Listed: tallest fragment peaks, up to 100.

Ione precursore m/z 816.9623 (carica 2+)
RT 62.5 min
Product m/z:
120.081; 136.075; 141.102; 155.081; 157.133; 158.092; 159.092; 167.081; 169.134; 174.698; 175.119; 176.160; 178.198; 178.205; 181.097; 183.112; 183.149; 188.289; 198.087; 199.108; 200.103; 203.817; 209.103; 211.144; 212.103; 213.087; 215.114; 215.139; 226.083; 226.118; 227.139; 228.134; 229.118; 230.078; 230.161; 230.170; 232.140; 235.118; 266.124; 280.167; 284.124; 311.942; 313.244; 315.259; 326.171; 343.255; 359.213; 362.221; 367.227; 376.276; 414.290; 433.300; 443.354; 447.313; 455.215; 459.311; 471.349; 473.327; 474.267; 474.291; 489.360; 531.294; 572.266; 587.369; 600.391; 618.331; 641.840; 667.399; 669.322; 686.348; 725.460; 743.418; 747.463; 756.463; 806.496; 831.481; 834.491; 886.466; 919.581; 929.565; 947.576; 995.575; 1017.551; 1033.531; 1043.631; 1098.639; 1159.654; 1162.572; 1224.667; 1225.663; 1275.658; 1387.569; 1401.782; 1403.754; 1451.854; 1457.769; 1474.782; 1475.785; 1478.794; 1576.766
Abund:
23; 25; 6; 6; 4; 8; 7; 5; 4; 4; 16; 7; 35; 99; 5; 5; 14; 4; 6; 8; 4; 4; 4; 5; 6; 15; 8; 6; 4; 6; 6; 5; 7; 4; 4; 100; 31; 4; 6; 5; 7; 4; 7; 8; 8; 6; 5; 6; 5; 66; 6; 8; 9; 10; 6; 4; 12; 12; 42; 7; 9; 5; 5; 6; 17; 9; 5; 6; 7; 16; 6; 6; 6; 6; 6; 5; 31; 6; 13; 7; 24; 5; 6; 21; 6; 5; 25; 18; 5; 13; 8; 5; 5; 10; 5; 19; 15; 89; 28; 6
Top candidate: (tmt)-KIEFSLPDLEGR [likely] / K(tmt)IEFSLPDLEGR [unlikely]
Source protein: 26S proteasome regulatory subunit 7 (Psmc2, P46471)
Position in protein: 340-351
Taxon: Mus musculus
Precursor neutral mass: 1631.910 Da
Fragment matches, taking the likeliest candidate: 120.081 [F immonium], 158.092 [y1-NH3+], 175.119 [y1+], 215.114 [y2-NH3+], 230.170 [whole tag], 232.140 [y2+], 326.171 [LPD internal], 443.354 [a2+], 455.215 [PDLE internal], 471.349 [b2+], 474.267 [y4+], 474.291 [b6++], 572.266 [y5-NH3+], 600.391 [b3+], 669.322 [y6-NH3+], 686.348 [y6+], 747.463 [b4+], 806.496 [a5+], 834.491 [b5+], 886.466 [y8+], 919.581 [a6+], 929.565 [b6-H2O+], 947.576 [b6+], 1033.531 [y9+], 1159.654 [b8+], 1162.572 [y10+], 1275.658 [y11+], 1401.782 [b10+]

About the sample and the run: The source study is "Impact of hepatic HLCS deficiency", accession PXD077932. Sample: Mus musculus. Experimental condition: run type: fraction series; material: liver; genotype: Hlcs floxed; time: 24 h fasted; tmt mix: eGFP-injected control and iCre-injected Hlcs liver knockout; fraction: 3. Protease for the digest: trypsin. Spectra from Orbitrap Fusion Lumos, fragmentation method HCD.